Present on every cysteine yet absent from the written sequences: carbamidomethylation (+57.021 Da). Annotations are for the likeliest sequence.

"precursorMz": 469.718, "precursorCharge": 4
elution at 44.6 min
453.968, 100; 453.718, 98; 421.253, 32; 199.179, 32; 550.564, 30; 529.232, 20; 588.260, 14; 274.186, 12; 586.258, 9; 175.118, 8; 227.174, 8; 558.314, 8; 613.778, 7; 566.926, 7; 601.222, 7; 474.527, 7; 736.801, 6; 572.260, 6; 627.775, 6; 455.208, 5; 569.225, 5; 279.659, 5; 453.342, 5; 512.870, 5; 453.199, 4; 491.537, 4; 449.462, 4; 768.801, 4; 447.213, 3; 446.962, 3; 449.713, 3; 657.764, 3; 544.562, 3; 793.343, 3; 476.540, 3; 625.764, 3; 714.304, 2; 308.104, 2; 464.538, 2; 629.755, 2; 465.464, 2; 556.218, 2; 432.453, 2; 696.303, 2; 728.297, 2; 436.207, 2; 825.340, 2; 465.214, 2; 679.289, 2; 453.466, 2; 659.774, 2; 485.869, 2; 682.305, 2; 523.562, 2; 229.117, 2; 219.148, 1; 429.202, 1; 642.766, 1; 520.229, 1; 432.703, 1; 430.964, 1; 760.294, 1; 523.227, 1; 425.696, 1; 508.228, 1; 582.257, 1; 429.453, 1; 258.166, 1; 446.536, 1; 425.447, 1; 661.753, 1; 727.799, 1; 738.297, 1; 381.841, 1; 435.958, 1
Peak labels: no assignments
Shortlist: unidentified

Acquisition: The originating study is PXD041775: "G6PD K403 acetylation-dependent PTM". Material from Homo sapiens was analysed. Recorded for this sample: strain: HEK293T; material: immunoprecipitated Flag-tagged G6PD (gel band); extract: anti-Flag immunoprecipitation, in-gel tryptic digest. The protease here was trypsin. Acquisition details: instrument Q Exactive, fragmentation HCD.